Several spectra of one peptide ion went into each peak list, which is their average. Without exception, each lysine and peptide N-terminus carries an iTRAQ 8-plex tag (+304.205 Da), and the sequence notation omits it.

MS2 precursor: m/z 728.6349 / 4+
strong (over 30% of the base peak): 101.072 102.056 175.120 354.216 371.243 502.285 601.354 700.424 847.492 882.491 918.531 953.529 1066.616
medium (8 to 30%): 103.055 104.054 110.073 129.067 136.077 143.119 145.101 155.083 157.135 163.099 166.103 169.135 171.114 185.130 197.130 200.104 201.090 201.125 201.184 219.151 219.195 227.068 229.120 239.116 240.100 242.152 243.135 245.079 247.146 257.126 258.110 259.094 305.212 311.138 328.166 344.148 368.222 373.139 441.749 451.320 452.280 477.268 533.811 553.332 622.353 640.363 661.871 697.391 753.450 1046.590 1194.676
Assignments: 175.120 [y1 +R]; 371.243 [y3 +PV]; 502.285 [y4 +M]; 601.354 [y5 +V]; 700.424 [y6 +V]; 847.492 [y7 +F]; 918.531 [y8 +A]; 1046.590 [y9 +Q]; 452.280 [b1 +F]; 553.332 [b2 +T]; 640.363 [b3 +S]; 753.450 [b4 +L]; 882.491 [b5 +E]; 953.529 [b6 +A]; 1066.616 [b7 +L]; 1194.676 [b8 +Q]; 354.216 [y3-NH3]; 243.135 [y4-NH3++]; 622.353 [b3-H2O]; 143.119 [internal-AV-CO]; 157.135 [internal-AL-CO]; 169.135 [internal-PV-CO]; 171.114 [internal-AV]; 185.130 [internal-AL]; 197.130 [internal-PV]; 200.104 [internal-QA]; 201.090 [internal-EA]; 201.125 [internal-SL]; 219.151 [internal-FV-CO]; 227.068 [internal-ED-H2O]; 229.120 [internal-VE]; 240.100 [internal-EQ-H2O]; 242.152 [internal-LQ]; 245.079 [internal-ED]; 247.146 [internal-FV]; 257.126 [internal-QQ]; 258.110 [internal-EQ]; 328.166 [internal-QQA]; 344.148 [internal-VED]; 373.139 [internal-DEQ]; 101.072 [imm. Q]; 102.056 [imm. E]; 104.054 [imm. M]; 305.212 [whole tag]
Best hit: FTSLEALQQAVEDEQAFVVMPVR
ID confidence: 99%
PTMs: only the fixed ones; Calculated monoisotopic mass: 2910.5104 Da; Explained intensity: 79%; Source protein: Protein SseB (sseB, P0AFZ1); Protein positions: 69-91; Protein's organism: Escherichia coli

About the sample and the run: The sample originates from Escherichia coli. Peptides were fragmented with HCD.